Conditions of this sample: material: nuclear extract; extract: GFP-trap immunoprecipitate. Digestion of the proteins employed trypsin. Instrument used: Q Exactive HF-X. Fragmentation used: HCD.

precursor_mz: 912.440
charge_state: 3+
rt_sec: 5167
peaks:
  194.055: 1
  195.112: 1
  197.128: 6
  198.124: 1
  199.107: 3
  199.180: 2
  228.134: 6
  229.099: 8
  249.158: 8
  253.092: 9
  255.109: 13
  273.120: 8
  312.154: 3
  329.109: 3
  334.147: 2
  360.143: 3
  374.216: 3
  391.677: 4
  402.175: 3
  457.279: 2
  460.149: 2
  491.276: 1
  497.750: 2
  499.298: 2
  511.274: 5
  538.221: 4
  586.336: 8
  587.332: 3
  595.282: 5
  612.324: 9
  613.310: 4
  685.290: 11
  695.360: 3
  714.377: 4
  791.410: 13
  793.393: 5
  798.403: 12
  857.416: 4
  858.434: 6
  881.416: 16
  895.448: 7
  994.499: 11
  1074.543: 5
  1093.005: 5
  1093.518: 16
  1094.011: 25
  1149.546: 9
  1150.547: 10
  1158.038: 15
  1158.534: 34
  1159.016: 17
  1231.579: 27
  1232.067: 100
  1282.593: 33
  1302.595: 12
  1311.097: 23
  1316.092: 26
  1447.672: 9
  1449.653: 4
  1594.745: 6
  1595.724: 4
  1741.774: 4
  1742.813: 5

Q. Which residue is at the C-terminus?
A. R, arginine.

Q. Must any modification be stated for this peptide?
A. Nope.

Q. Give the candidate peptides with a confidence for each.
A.
- HDVGEFPVLFFGSNDYLWTHQAR, probability 0.99

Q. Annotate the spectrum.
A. b8+ at 881.42 | y6+ at 798.40 | b6+ at 685.29 | b9+ at 994.50 | y12+ at 1447.67 | b2+ at 253.09 | y5+ at 612.32 | y13+ at 1594.75 | y9++ at 595.28 | y8+ at 1074.54 | y4+ at 511.27 | b5+ at 538.22 | y14+ at 1741.77 | b7++ at 391.68 | y3+ at 374.22 | b3-H2O+ at 334.15 | b9++ at 497.75